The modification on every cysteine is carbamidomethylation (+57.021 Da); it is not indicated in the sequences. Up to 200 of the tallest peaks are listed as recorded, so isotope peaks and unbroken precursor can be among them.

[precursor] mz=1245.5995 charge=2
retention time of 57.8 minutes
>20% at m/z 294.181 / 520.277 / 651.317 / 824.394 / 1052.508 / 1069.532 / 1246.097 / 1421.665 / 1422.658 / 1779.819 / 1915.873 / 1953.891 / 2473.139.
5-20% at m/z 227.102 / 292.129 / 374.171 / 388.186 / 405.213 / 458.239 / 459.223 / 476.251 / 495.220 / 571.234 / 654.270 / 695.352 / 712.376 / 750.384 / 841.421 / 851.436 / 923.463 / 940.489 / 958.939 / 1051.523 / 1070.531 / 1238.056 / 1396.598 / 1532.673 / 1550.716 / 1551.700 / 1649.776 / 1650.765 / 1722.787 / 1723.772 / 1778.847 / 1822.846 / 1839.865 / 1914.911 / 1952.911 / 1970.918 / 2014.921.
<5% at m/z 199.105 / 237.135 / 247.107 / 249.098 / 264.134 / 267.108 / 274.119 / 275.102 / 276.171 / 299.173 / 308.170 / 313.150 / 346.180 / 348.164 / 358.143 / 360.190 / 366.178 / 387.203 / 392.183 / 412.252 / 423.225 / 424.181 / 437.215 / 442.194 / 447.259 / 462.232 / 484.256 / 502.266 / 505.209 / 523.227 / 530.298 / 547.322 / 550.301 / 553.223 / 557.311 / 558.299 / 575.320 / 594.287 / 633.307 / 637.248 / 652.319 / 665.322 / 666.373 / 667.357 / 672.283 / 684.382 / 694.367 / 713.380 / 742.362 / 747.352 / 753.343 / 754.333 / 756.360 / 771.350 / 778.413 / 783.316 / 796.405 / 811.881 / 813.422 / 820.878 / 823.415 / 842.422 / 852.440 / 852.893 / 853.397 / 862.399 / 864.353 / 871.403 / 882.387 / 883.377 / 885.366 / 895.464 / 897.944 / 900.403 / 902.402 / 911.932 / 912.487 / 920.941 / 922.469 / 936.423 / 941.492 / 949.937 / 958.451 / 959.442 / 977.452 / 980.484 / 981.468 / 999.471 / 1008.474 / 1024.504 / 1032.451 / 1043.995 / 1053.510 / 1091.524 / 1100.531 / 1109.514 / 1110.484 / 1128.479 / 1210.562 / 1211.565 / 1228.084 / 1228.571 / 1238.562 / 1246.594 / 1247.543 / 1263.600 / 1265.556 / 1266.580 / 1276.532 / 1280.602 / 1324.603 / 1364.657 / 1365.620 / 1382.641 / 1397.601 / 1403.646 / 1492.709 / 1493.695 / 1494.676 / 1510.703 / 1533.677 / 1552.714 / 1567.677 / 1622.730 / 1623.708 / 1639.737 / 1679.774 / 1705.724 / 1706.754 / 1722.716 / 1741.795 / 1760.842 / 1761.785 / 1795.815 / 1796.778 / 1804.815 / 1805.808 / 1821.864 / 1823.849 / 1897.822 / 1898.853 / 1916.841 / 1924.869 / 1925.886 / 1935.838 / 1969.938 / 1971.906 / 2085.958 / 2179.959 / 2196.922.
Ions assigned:
y2: 294.181
y3: 423.225
y4: 520.277
y5: 651.317
y6: 750.384
y7: 851.436
y8: 980.484
y9: 1109.514
y10: 1210.562
y11: 1324.603
y12: 1421.665
y13: 1550.716
y14: 1649.776
y16: 1915.873
y16 2+: 958.451
y17: 2014.921
y18: 2085.958
b2: 292.129
b3: 405.213
b4: 476.251
b5: 575.320
b6: 712.376
b7: 841.421
b8: 940.489
b9: 1069.532
b13: 1510.703
b14: 1639.737
b16: 1839.865
b17: 1970.918
y2-H2O: 276.171
y4-H2O: 502.266
y5-H2O: 633.307
y9-H2O: 1091.524
y12-H2O: 1403.646
y13-H2O: 1532.673
y15-NH3: 1761.785
y16-NH3: 1898.853
y16-NH3 2+: 949.937
y17-NH3 2+: 999.471
b2-H2O: 274.119
b2-NH3: 275.102
b3-H2O: 387.203
b3-NH3: 388.186
b4-H2O: 458.239
b4-NH3: 459.223
b5-H2O: 557.311
b5-NH3: 558.299
b6-H2O: 694.367
b6-NH3: 695.352
b7-H2O: 823.415
b7-NH3: 824.394
b8-H2O: 922.469
b8-NH3: 923.463
b9-H2O: 1051.523
b9-NH3: 1052.508
b11-NH3: 1263.600
b12-NH3: 1364.657
b13-H2O: 1492.709
b13-NH3: 1493.695
b13-NH3 2+: 747.352
b14-NH3: 1622.730
b14-NH3 2+: 811.881
b15-H2O: 1722.787
b15-NH3 2+: 862.399
b16-H2O: 1821.864
b16-NH3: 1822.846
b16-NH3 2+: 911.932
b17-H2O: 1952.911
b17-NH3: 1953.891
b17-NH3 2+: 977.452
b19-NH3: 2179.959
a2: 264.134
a5: 547.322
a6: 684.382
a7: 813.422
a8: 912.487
EP internal: 227.102
VH internal: 237.135
HE-H2O internal: 249.098
HE internal: 267.108
AVH internal: 308.170
PNT internal: 313.150
VHE-H2O internal: 348.164
MPE internal: 358.143
VHE internal: 366.178
PEF internal: 374.171
AVHE internal: 437.215
EPNT internal: 442.194
YLAV internal: 447.259
HEVE internal: 495.220
MPEF internal: 505.209
PNTEE internal: 571.234
PNTEET internal: 672.283
y5 isotope: 652.319
b6 isotope: 713.380
b7 isotope: 842.422
y7 isotope: 852.440
b8 isotope: 941.492
b9-NH3 isotope: 1053.510
b9 isotope: 1070.531
y10 isotope: 1211.565
y12 isotope: 1422.658
y13-H2O isotope: 1533.677
y14 isotope: 1650.765
b16-NH3 isotope: 1823.849
b17 isotope: 1971.906
Best candidate: QYLAVHEVEPNTEETVMPEFK [very high, 99%]
PTMs: none; Share of listed intensity explained: 70%; Cleavages seen: 18 of 20; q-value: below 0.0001; From protein: Uncharacterized protein (SMACR_08759, A0A8S8ZF92); Residues: 215-235; Order taken from the database: Q1-Y2, F20-K21

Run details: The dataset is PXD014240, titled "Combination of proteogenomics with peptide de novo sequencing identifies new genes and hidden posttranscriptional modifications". Taxon: Sordaria macrospora. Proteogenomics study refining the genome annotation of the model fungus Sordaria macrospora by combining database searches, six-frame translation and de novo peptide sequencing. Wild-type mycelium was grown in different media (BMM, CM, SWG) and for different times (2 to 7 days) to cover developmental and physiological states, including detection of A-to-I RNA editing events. The peptides come from proteins digested with trypsin.